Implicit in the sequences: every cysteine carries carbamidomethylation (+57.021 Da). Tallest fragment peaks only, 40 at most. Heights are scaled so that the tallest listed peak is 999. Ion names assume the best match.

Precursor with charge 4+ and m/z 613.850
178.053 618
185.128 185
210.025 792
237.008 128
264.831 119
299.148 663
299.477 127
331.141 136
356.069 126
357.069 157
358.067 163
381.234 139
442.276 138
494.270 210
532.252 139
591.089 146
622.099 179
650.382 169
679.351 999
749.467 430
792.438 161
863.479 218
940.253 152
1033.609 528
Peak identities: b5 (494.270) | y5 (650.382) | b8 (679.351) | y6 (749.467) | b9 (792.438) | b10 (863.479) | y9 (1033.609)
Possible identities:
1. HVSVAAGGLALAVCIGQVVFLKDK	0.90
Formula: C111H186N30O30S; Intensity explained: 40%; Bond coverage: 7 of 23

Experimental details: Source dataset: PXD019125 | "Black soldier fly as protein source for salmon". In terms of species, the sample is from Salmo salar. The study tested how diets with graded levels of black soldier fly larvae meal or paste, replacing part of the protein of a fishmeal and plant protein control diet, affect gut health, immune response and the skin mucus proteome of pre-smolt Atlantic salmon. Seven diets (two controls, three larvae meal levels, two larvae paste levels) were fed to triplicate tanks for seven weeks, and skin mucus from three fish per diet was analysed by label-free proteomics. Sample conditions: material: skin mucus; time: 7 weeks of feeding. The enzyme used for digestion was trypsin. Spectra from Q Exactive, fragmentation method HCD.